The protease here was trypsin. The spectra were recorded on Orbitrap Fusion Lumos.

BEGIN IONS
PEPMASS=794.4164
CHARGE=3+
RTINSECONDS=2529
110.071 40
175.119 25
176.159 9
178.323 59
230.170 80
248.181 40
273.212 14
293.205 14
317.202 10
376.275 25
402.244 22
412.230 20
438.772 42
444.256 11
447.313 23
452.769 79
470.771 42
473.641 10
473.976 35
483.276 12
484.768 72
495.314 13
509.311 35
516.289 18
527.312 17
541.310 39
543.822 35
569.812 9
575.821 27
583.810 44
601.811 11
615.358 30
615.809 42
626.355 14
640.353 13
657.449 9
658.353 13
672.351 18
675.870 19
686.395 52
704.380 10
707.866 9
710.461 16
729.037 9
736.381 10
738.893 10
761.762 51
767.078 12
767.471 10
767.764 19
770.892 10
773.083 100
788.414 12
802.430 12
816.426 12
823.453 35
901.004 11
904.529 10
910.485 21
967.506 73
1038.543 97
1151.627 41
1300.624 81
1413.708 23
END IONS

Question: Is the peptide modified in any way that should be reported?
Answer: Yes, it is modified: a TMT 6/10/11-plex tag on the N-terminus, oxidation on M4 and methylthio (MMTS) blocking on C8.

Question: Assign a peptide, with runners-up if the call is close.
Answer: (tmt)-RINM(ox)AHLC(mmts)IAGSHAVNGVAR
Confidence: firm

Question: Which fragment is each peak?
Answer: 110.071 -> immonium H; 175.119 -> y(1); 230.170 -> tag ion; 402.244 -> y(4); 412.230 -> y(8)²⁺; 484.768 -> b(6)²⁺; 516.289 -> y(5); 541.310 -> b(7)²⁺; 615.358 -> y(6); 615.809 -> b(8)²⁺; 672.351 -> b(9)²⁺; 686.395 -> y(7); 707.866 -> b(10)²⁺; 736.381 -> b(11)²⁺; 767.471 -> b(5)-CH4SO; 770.892 -> b(12)-H2O²⁺; 773.083 -> precursor-CH4SO³⁺; 788.414 -> precursor-H2O³⁺; 823.453 -> y(8); 904.529 -> b(6)-CH4SO; 910.485 -> y(9); 967.506 -> y(10); 1038.543 -> y(11); 1151.627 -> y(12); 1300.624 -> y(13); 1413.708 -> y(14)

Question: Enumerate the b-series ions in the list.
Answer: b6, b7, b8, b9, b10 and b11.

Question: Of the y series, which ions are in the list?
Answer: y1, y4, y5, y6, y7, y8, y9, y10, y11, y12, y13 and y14.

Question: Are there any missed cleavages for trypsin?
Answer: 1: after R1.